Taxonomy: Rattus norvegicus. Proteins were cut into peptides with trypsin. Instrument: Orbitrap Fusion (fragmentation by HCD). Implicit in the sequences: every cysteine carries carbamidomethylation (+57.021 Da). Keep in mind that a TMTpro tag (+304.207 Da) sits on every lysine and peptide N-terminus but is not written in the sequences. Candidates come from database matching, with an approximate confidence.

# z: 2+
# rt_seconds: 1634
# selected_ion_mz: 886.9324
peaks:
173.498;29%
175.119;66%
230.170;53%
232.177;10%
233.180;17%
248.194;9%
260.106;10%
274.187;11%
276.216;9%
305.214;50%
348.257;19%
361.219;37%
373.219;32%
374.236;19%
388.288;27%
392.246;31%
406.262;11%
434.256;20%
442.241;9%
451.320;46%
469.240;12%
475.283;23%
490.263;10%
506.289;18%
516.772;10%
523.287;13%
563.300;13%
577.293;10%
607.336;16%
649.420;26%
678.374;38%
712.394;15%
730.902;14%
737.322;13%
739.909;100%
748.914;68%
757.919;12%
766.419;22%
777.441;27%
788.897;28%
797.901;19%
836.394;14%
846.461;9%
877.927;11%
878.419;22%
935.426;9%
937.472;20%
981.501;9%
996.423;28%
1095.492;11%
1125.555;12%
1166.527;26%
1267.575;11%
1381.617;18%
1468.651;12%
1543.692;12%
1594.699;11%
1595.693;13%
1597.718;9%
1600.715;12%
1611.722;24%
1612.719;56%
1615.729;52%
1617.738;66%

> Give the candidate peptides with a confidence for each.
{"SNTAVCVCSESVR": "99%"}

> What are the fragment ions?
ion	m/z
y1 +R	175.119
y2 +V	274.187
y3 +S	361.219
y4 +E	490.263
y5 +S	577.293
y6 +C	737.322
y7 +V	836.394
y8 +C	996.423
y9 +V	1095.492
y10 +A	1166.527
y11 +T	1267.575
y12 +N	1381.617
b1 +S	392.246
b2 +N	506.289
b3 +T	607.336
b4 +A	678.374
b5 +V	777.441
b6 +C	937.472
prec-H2O++	877.927
prec-NH3++	878.419
intact tag	305.214

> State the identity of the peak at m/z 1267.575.
The ion at m/z 1267.575 is y11, corresponding to the last 11 residues (TAVCVCSESVR), charge 1+.

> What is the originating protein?
Rho GTPase-activating protein 21 (Arhgap21, A0A8I6GDA1), residues 264 to 276.